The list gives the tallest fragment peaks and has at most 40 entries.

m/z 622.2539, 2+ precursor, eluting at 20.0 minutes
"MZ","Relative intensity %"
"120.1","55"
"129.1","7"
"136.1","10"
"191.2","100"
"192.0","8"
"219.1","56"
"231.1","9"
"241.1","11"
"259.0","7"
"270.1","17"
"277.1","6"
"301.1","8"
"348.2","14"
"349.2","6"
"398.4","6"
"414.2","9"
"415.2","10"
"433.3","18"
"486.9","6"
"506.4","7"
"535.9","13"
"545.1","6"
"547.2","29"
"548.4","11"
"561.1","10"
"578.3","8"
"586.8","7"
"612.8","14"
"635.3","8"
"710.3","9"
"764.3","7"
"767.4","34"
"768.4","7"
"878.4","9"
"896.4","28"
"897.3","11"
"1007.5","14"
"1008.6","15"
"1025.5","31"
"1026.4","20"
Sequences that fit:
#1 AFEEGYNYHN - 99%
Modifications: none
Matched intensity: 74%
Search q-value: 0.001
Protein's organism: Ruminiclostridium cellulolyticum
Observed mass: 1242.493 Da
Residues the ladder does not order: H9-N10
Fragment annotation: y2 = 270.1, y3 = 433.3, y4 = 547.2, y5 = 710.3, y6 = 767.4, y7 = 896.4, y8 = 1025.5, y9 2+ = 586.8, b2 = 219.1, b3 = 348.2, y3-H2O = 415.2, y7-H2O = 878.4, y8-H2O = 1007.5, a2 = 191.2, immonium F = 120.1, immonium Y = 136.1, y4 isotope = 548.4, y6 isotope = 768.4, y7 isotope = 897.3, y8 isotope = 1026.4

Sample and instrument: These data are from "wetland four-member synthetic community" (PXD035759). Conditions of this sample: organism: Ruminiclostridium cellulolyticum + Desulfovibrio vulgaris + Methanospirillum hungatei + Methanosaeta concilii; strain: H10 + Hildenborough + JF-1 + GP6; material: cells (quad-culture cell pellet); medium: modified VM medium with 10 g/L cellulose. The sample was digested using trypsin. The fragmentation method was HCD, and the measurements were made on LTQ Orbitrap Elite. Low-resolution MS/MS; allow 0.5 m/z on fragment masses.